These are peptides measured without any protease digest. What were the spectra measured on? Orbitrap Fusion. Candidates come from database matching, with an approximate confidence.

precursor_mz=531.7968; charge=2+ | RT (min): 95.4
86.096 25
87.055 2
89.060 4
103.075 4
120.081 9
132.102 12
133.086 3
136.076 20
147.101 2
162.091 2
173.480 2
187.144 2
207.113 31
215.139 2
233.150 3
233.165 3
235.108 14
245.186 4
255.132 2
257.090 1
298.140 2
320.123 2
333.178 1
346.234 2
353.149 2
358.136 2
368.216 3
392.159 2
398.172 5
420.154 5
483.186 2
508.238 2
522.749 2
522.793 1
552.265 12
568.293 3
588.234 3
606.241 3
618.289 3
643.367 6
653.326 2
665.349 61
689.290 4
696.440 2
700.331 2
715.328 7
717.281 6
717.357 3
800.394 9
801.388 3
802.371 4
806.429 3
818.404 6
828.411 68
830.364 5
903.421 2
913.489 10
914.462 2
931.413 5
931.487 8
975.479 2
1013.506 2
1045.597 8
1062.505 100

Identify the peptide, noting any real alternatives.
FLNDQVTLL (98%)

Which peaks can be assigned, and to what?
86.10,L/I immonium
132.10,y1
120.08,F immonium
800.39,b7-18
931.49,b8
818.40,b7
245.19,y2
717.36,b6
233.17,a2
618.29,b5
87.06,N immonium
346.23,y3
700.33,b6-17
914.46,b8-17
522.79,parent-18^2+

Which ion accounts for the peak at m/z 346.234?
m/z 346.234 is assigned as y3, that is, the last 3 residues (TLL), charge 1+.